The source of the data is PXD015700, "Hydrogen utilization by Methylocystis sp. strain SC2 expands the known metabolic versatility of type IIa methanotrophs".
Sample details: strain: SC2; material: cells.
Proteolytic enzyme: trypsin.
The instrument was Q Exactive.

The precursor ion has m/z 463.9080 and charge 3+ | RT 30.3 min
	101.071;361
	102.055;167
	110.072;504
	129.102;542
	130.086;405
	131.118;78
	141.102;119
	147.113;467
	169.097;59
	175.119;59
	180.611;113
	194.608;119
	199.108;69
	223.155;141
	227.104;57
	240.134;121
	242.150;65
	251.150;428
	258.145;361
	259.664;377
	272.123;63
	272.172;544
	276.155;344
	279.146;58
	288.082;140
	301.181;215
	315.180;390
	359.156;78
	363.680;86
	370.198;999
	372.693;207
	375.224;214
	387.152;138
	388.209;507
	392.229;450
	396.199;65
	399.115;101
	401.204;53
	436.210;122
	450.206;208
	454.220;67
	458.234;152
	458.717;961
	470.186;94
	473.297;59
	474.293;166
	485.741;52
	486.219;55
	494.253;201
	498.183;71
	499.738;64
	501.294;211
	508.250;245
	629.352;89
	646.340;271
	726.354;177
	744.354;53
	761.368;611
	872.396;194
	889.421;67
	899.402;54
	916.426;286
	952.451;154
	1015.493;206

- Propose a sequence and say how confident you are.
  HIHLQDGDVVEK [high, 99%]

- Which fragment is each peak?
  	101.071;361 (Imm-Q)
	102.055;167 (Imm-E)
	110.072;504 (Imm-H)
	129.102;542 (y1-H2O)
	130.086;405 (y1-NH3)
	131.118;78 (unassigned)
	141.102;119 (unassigned)
	147.113;467 (y1)
	169.097;59 (unassigned)
	175.119;59 (unassigned)
	180.611;113 (unassigned)
	194.608;119 (b3 2+)
	199.108;69 (unassigned)
	223.155;141 (a2)
	227.104;57 (unassigned)
	240.134;121 (unassigned)
	242.150;65 (int. LQ)
	251.150;428 (b2)
	258.145;361 (y2-H2O)
	259.664;377 (unassigned)
	272.123;63 (int. GDV)
	272.172;544 (unassigned)
	276.155;344 (y2)
	279.146;58 (unassigned)
	288.082;140 (int. DGD)
	301.181;215 (unassigned)
	315.180;390 (b5 2+)
	359.156;78 (unassigned)
	363.680;86 (unassigned)
	370.198;999 (b3-H2O)
	372.693;207 (b6 2+)
	375.224;214 (y3)
	387.152;138 (int. DGDV)
	388.209;507 (b3)
	392.229;450 (unassigned)
	396.199;65 (unassigned)
	399.115;101 (unassigned)
	401.204;53 (b7 2+)
	436.210;122 (y8-H2O 2+)
	450.206;208 (b8-NH3 2+)
	454.220;67 (unassigned)
	458.234;152 (p-NH3 3+)
	458.717;961 (b8 2+)
	470.186;94 (unassigned)
	473.297;59 (a4)
	474.293;166 (y4)
	485.741;52 (unassigned)
	486.219;55 (unassigned)
	494.253;201 (unassigned)
	498.183;71 (unassigned)
	499.738;64 (b9-NH3 2+)
	501.294;211 (b4)
	508.250;245 (b9 2+)
	629.352;89 (b5)
	646.340;271 (y6)
	726.354;177 (unassigned)
	744.354;53 (unassigned)
	761.368;611 (y7)
	872.396;194 (y8-NH3)
	889.421;67 (y8)
	899.402;54 (b8-NH3)
	916.426;286 (b8)
	952.451;154 (unassigned)
	1015.493;206 (b9)